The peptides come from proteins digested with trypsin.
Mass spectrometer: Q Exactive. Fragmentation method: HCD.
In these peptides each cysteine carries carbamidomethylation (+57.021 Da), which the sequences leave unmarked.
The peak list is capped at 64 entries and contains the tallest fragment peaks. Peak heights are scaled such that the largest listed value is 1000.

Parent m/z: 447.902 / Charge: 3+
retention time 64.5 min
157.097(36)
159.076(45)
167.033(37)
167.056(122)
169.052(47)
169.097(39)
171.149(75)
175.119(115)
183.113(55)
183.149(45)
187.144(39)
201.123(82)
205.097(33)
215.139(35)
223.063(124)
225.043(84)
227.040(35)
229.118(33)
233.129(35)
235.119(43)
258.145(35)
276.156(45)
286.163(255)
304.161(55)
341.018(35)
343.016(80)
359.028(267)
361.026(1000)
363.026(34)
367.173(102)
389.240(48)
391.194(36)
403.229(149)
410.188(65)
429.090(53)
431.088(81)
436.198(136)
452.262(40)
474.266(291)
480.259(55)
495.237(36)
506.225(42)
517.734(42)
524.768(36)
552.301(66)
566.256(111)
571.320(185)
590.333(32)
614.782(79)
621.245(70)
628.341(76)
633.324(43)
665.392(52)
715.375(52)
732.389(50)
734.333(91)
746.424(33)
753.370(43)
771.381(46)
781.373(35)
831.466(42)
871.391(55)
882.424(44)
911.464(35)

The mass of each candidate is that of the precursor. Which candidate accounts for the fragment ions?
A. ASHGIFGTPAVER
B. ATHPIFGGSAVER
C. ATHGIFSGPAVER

C

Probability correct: 0.99
Peak assignments:
m/z 175.119: y1
m/z 286.163: y5++
m/z 304.161: y2
m/z 367.173: b4
m/z 403.229: y3
m/z 452.262: a5
m/z 474.266: y4
m/z 480.259: b5
m/z 571.320: y5
m/z 628.341: y6
m/z 715.375: y7
m/z 753.370: b8-H2O
m/z 771.381: b8